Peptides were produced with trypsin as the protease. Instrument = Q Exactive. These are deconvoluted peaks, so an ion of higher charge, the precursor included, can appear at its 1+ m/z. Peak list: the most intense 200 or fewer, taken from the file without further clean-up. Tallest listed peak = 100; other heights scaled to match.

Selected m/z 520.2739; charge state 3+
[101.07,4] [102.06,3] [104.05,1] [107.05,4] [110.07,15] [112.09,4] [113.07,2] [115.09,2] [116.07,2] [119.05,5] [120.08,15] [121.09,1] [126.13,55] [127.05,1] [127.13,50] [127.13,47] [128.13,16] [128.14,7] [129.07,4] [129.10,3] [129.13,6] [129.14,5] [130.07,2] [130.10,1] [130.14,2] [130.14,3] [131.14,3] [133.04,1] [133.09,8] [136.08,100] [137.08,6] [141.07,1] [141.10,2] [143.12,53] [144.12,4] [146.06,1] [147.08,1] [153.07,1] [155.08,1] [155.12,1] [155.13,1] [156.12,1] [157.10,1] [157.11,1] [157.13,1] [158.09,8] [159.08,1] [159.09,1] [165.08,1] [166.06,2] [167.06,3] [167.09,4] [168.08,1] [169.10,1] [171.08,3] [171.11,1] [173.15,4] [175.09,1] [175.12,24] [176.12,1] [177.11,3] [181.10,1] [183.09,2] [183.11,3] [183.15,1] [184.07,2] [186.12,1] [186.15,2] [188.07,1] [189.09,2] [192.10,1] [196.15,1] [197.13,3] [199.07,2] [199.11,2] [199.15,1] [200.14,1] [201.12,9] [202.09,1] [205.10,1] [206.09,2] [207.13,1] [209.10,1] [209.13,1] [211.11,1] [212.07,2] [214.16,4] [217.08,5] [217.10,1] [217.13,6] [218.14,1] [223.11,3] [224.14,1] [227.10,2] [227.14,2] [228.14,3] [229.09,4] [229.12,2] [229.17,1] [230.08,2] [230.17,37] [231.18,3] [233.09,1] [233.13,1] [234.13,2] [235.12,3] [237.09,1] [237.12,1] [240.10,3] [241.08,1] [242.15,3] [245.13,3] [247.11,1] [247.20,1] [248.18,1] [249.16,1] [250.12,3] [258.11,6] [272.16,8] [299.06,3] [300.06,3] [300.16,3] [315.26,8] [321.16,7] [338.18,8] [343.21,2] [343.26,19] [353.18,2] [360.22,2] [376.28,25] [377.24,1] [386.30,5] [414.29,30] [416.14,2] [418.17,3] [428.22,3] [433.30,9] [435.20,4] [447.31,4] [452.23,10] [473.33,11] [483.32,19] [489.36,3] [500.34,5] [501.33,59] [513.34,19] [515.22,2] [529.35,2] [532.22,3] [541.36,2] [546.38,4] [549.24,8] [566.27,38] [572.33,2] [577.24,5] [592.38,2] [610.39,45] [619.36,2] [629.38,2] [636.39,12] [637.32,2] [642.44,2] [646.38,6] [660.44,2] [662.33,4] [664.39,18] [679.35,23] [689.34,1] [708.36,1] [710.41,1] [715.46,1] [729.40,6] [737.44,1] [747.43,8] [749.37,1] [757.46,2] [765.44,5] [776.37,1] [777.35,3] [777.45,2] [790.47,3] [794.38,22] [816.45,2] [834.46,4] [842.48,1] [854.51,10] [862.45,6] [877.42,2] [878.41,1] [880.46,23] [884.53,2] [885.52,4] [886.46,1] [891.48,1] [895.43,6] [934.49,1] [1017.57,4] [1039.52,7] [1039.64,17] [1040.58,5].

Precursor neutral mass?
(m/z − 1.00728) × 3 = 1557.800 Da.

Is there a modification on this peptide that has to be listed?
Yes, it carries a TMT 6/10/11-plex tag on the N-terminus.

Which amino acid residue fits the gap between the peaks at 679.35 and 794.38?
The residue mass of aspartate (D) is 115.03, which matches the gap of 115.03.

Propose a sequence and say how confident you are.
(tmt)-LASYTDLNNYR
Probability correct: 99%

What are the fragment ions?
immonium R-NH3 112.09, tag reporter 126.13, tag reporter 127.13, tag reporter 127.13, tag reporter 128.13, tag reporter 128.14, tag reporter 129.13, tag reporter 129.14, tag reporter 130.14, tag reporter 130.14, tag reporter 131.14, immonium Y 136.08, immonium Y M+1 137.08, int. AS-H2O 141.07, y1-H2O 157.11, y1-NH3 158.09, int. AS 159.08, y1 175.12, y1 M+1 176.12, int. TD-CO 189.09, int. TD-H2O 199.07, int. LN-CO 200.14, int. DL-CO 201.12, int. TD 217.08, int. LN 228.14, int. NN 229.09, int. DL 229.12, intact tag 230.17, intact tag M+1 231.18, a1 315.26, y2-NH3 321.16, y2 338.18, b1 343.26, a2 386.30, b2 414.29, y3-NH3 435.20, y3 452.23, a3 473.33, b3-H2O 483.32, b3 501.33, y4-NH3 549.24, y4 566.27, a4 636.39, b4-H2O 646.38, y5-NH3 662.33, b4 664.39, y5 679.35, a5 737.44, b5-H2O 747.43, b5 765.44, y6-H2O 776.37, y6-NH3 777.35, y6 794.38, b6-H2O 862.45, y7-H2O 877.42, y7-NH3 878.41, b6 880.46, y7 895.43

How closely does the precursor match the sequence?
The theoretical m/z is 520.2736, which gives an error of +0.6 ppm.

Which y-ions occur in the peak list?
y1, y2, y3, y4, y5, y6 and y7.

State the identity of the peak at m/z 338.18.
The ion y2 accounts for m/z 338.18: the last 2 residues (YR), charge 1+.

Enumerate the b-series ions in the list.
b1, b2, b3, b4, b5 and b6.